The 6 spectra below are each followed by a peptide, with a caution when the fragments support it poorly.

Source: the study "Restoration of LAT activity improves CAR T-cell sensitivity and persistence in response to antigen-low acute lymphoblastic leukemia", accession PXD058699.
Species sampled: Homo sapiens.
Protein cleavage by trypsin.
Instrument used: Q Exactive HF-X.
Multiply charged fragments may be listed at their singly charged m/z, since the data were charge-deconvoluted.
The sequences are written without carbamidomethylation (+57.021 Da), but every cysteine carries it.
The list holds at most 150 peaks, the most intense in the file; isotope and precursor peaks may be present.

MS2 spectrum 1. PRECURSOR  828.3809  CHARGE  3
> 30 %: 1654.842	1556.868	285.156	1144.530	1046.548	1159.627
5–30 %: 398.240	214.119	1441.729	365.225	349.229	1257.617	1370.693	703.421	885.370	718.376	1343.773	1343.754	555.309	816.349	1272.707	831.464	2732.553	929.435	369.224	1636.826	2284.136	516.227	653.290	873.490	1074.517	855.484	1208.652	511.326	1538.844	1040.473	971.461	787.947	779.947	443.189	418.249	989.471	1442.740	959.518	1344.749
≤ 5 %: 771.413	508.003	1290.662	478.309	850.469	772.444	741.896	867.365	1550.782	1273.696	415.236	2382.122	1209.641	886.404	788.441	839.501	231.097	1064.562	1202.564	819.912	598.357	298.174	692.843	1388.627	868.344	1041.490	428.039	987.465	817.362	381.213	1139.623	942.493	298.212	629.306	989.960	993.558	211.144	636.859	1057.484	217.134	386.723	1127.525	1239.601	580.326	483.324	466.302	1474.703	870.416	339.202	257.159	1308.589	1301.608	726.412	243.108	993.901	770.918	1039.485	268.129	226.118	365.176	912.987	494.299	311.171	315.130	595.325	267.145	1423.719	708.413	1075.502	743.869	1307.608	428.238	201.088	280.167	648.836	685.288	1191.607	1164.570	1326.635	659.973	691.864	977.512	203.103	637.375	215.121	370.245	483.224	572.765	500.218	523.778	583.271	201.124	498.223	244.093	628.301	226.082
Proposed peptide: AEGGQGEQQPLSGSWTS(+79.97)PQLPSR(+6.02) - 0.90
Calculated monoisotopic mass: 2482.1221 Da; Mass error: -0.5 ppm; Cleavages seen: 11 of 22; Stretches of unproven order: A1-E2, G6-Q9, P10-L11, G13-W15, P18-Q19, P21-R23
Fragment matches: 365.23 y3 +PSR(+6.02) | 478.31 y4 +L | 703.42 y6 +PQ | 870.42 y7 +S(+79.97) | 971.46 y8 +T | 1301.61 y11 +GSW | 1388.63 y12 +S | 201.09 b2 +AE | 315.13 b4 +GG | 443.19 b5 +Q | 885.37 b9 | 772.44 y7-98 | 386.72 y7-98(2+) | 873.49 y8-98 | 1290.66 y12-98 | 867.37 b9-18 | 868.34 b9-17 | 1308.59 b14-18

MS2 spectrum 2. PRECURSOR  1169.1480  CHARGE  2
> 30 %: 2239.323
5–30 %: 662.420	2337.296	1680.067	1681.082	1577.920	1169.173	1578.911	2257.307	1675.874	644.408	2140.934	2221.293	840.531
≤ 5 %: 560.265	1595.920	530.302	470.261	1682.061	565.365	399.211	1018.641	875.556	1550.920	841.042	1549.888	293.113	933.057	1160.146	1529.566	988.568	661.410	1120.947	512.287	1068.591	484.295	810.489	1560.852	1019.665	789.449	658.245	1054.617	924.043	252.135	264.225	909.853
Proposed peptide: K(+4.03)QDDS(+79.97)PPR(+6.02)PIIGPALPPGFIK(+4.03) - 0.90
Calculated monoisotopic mass: 2336.2841 Da; Mass error: -1.1 ppm; Cleavages seen: 5 of 20; Stretches of unproven order: K1-D4, P6-L15, P17-F19, I20-K21
Fragment matches: 264.23 y2 +IK(+4.03) | 565.37 y5 +PGF | 662.42 y6 +P | 1680.07 y16 | 840.53 y16(2+) | 924.04 y17(2+) +S(+79.97) | 658.25 b5 | 1675.87 b15 | 560.27 b5-98 | 1577.92 b15-98 | 789.45 b15-98(2+) | 988.57 b19-98(2+) | 1160.15 precursor-18(2+) | 2337.30 precursor | 252.14 int PPG | 512.29 int PPGFI | 1578.91 b15-98 iso1 | 1681.08 y16 iso1

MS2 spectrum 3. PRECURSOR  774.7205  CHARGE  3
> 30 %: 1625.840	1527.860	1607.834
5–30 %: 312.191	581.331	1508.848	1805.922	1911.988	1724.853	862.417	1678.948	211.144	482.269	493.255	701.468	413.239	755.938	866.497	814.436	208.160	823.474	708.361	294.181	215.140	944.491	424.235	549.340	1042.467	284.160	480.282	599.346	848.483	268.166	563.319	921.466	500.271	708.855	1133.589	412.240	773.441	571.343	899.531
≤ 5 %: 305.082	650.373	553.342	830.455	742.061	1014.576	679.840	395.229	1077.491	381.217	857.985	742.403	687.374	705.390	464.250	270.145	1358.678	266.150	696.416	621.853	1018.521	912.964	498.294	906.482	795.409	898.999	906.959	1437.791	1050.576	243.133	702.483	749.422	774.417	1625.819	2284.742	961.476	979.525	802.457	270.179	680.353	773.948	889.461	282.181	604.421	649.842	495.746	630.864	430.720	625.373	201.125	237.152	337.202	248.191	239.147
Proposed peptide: TPITSVPLGPLASS(+79.97)PTK(+4.03)S(+79.97)SEGK(+4.03) - 0.85 or TPITSVPLGPLASS(+79.97)PTK(+4.03)SS(+79.97)EGK(+4.03) - 0.05
Calculated monoisotopic mass: 2321.1408 Da; Mass error: -0.5 ppm; Cleavages seen: 9 of 21; Stretches of unproven order: T1-I3, P7-G9, P10-S14, P15-S18, G21-K22
Fragment matches, assuming the first: 208.16 y2 +GK(+4.03) | 337.20 y3 +E | 424.24 y4 +S | 921.47 y8 | 862.42 y16(2+) | 312.19 b3 +TPI | 413.24 b4 +T | 500.27 b5 +S | 599.35 b6 +V | 866.50 b9 +PLG | 493.26 y5-98 | 625.37 y6-98 | 823.47 y8-98 | 412.24 y8-98(2+) | 495.75 y9-98(2+) | 1358.68 y13-98 | 679.84 y13-98(2+) | 708.36 y14-98(2+) | 1625.84 y16-98 | 906.48 y18-98(2+) | 294.18 b3-18 | 395.23 b4-18 | 482.27 b5-18 | 581.33 b6-18 | 848.48 b9-18 | 944.49 b19-98(2+) | 571.34 a6 | 742.06 precursor-98(3+) | 211.14 int PI | 215.14 int IT | 266.15 int SVP-18 | 268.17 int PLG | 282.18 int PLA | 284.16 int SVP | 498.29 int PITSV | 549.34 int PLGPLA

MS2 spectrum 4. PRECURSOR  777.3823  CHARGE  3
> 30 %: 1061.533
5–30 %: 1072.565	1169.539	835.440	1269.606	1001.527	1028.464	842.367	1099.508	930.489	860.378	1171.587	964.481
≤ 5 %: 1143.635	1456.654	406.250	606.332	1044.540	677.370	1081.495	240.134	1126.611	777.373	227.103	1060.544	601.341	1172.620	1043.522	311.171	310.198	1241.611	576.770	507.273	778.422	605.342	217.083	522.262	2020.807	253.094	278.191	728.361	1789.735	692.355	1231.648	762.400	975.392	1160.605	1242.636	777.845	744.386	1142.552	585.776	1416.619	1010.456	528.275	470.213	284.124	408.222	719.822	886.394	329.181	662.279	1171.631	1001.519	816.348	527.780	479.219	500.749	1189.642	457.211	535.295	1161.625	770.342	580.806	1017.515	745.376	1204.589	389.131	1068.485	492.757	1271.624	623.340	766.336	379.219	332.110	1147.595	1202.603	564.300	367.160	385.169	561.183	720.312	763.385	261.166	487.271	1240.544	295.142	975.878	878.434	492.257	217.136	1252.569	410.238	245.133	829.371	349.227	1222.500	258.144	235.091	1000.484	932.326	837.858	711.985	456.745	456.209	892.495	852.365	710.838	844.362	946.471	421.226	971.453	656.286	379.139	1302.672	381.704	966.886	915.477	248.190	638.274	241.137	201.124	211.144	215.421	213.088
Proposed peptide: R(+6.02)FS(+79.97)QGPTPAAAVPEGTAAEGAPR(+6.02) - 0.98
Calculated monoisotopic mass: 2329.1255 Da; Mass error: -0.2 ppm; Cleavages seen: 16 of 22; Stretches of unproven order: R1-F2, S3-G5, P6-T7, G15-T16, P22-R23
Fragment matches: 278.19 y2 +PR(+6.02) | 349.23 y3 +A | 406.25 y4 +G | 535.30 y5 +E | 606.33 y6 +A | 677.37 y7 +A | 835.44 y9 +GT | 964.48 y10 +E | 1061.53 y11 +P | 1160.61 y12 +V | 580.81 y12(2+) | 1231.65 y13 +A | 1302.67 y14 +A | 310.20 b2 +R(+6.02)F | 662.28 b5 +S(+79.97)QG | 860.38 b7 +PT | 479.22 b8(2+) +P | 1028.46 b9 +A | 1099.51 b10 +A | 585.78 b11(2+) +A | 1269.61 b12 +V | 261.17 y2-17 | 946.47 y10-18 | 1043.52 y11-18 | 522.26 y11-18(2+) | 379.22 b3-98 | 507.27 b4-98 | 564.30 b5-98 | 762.40 b7-98 | 842.37 b7-18 | 381.70 b7-98(2+) | 470.21 b8-18(2+) | 930.49 b9-98 | 1010.46 b9-18 | 1001.53 b10-98 | 1081.50 b10-18 | 1072.57 b11-98 | 576.77 b11-18(2+) | 1171.63 b12-98 | 1241.61 a12 | 227.10 int PE | 240.13 int PAA | 284.12 int PEG | 311.17 int PAAA | 410.24 int PAAAV | 456.21 int PEGTA | 241.14 int PAA iso1

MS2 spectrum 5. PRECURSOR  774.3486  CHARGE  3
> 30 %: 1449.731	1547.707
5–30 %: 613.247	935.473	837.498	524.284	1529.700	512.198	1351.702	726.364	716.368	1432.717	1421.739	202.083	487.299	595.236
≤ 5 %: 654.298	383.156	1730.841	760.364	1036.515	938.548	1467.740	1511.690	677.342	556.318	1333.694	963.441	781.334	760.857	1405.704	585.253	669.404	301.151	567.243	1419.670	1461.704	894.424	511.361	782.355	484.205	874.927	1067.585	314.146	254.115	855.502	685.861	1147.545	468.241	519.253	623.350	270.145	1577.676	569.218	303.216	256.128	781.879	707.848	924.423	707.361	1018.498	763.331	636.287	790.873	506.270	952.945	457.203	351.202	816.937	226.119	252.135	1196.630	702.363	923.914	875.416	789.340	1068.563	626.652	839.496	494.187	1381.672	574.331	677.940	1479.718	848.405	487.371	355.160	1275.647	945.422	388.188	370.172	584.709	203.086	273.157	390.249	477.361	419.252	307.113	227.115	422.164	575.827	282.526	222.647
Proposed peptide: no confident match

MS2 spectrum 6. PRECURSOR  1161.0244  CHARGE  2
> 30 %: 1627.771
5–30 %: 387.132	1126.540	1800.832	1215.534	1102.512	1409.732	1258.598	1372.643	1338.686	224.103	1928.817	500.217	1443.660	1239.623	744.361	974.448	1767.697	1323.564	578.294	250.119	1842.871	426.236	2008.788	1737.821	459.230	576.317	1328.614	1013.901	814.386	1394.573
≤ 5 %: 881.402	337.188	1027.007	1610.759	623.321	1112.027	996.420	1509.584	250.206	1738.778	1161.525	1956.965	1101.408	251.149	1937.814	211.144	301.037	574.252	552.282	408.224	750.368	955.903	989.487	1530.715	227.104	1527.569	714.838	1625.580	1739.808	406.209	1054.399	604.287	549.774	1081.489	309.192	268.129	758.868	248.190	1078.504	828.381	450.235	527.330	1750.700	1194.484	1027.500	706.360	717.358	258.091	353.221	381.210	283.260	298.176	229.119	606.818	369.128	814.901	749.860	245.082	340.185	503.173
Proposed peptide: S(+79.97)TPLSQPSANGVQTEGLDYDR(+6.02) - 0.55 or ST(+79.97)PLSQPSANGVQTEGLDYDR(+6.02) - 0.40
Fragment matches, assuming the first: 459.23 y3 +YDR(+6.02) | 574.25 y4 +D | 744.36 y6 +GL | 974.45 y8 +TE | 1102.51 y9 +Q | 1258.60 y11 +GV | 1372.64 y12 +N | 1443.66 y13 +A | 1530.72 y14 +S | 1627.77 y15 +P | 814.39 y15(2+) | 1842.87 y17 +SQ | 1027.01 y19(2+) +PL | 1610.76 y15-17 | 1737.82 y16-18 | 1738.78 y16-17 | 268.13 b3-98 | 381.21 b4-98 | 1112.03 precursor-98(2+) | 298.18 int PLS | 426.24 int PLSQ | 1027.50 y19(2+) iso1